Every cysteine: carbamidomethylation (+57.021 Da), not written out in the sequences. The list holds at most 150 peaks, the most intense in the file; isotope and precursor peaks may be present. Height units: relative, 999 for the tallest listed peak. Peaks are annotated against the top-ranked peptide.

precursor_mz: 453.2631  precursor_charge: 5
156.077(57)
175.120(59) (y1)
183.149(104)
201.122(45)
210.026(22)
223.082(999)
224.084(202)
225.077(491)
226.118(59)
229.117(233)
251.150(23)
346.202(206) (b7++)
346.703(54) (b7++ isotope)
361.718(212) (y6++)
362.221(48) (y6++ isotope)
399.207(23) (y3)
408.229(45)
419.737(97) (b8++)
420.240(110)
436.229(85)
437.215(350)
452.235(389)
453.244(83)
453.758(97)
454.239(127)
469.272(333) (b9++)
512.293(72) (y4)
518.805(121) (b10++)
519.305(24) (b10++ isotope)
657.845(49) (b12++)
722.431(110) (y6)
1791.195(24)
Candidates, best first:
* RAGVGIHFVVYDLIPLLHSR | high
Error: -0.3 ppm
Share of listed intensity explained: 28%
Bonds covered: 9 of 19
Protein: Mannosyltransferase (PP_1780, Q88LZ6)
Position in protein: 1314-1333
Species: Pseudomonas putida
Precursor neutral mass: 2261.279 Da
Stretches of unproven order: R1-H7, Y11-D12, P15-L16, H18-S19

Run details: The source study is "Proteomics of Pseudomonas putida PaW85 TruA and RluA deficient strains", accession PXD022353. Material from Pseudomonas putida KT2440 was analysed. The sample: strain: PaW85 (KT2440 isogenic); material: whole cells; genotype: wild type; medium: M9 glucose + casamino acids; time: mid-log phase. The protease used was trypsin. Run on LTQ Orbitrap XL.